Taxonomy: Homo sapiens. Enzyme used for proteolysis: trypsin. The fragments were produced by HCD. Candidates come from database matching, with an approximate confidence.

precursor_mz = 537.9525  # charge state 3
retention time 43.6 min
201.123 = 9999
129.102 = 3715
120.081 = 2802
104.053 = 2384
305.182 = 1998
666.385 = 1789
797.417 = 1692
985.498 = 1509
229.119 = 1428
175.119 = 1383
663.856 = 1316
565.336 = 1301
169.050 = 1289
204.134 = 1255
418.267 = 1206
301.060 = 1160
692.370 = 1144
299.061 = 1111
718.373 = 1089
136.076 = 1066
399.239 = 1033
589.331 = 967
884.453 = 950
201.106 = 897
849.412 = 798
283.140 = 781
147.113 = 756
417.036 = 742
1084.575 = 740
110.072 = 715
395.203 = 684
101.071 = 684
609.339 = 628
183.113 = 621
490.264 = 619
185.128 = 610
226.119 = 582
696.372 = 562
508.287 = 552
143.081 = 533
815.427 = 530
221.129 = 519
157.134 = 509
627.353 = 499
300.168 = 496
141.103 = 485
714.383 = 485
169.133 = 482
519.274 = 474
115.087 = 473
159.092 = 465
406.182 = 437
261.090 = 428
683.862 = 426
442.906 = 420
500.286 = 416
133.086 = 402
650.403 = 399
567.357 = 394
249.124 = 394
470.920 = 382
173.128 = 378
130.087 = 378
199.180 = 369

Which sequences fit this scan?
DLGNKVTSMTFLTGK
Probability: 0.99

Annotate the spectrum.
- a2, 201.123
- y1-18, 129.102
- imm F, 120.081
- imm M, 104.053
- y3, 305.182
- y6, 666.385
- y7, 797.417
- y9, 985.498
- b2, 229.119
- y12^2, 663.856
- y5, 565.336
- y2, 204.134
- y4, 418.267
- y13^2, 692.370
- int. GNKV, 399.239
- y8, 884.453
- y1, 147.113
- y10, 1084.575
- b6-18, 609.339
- b8, 815.427
- int. TF-28, 221.129
- b6, 627.353
- int. GNK, 300.168
- y13-17^2, 683.862
- y12^3, 442.906
- int. TF, 249.124
- y1-17, 130.087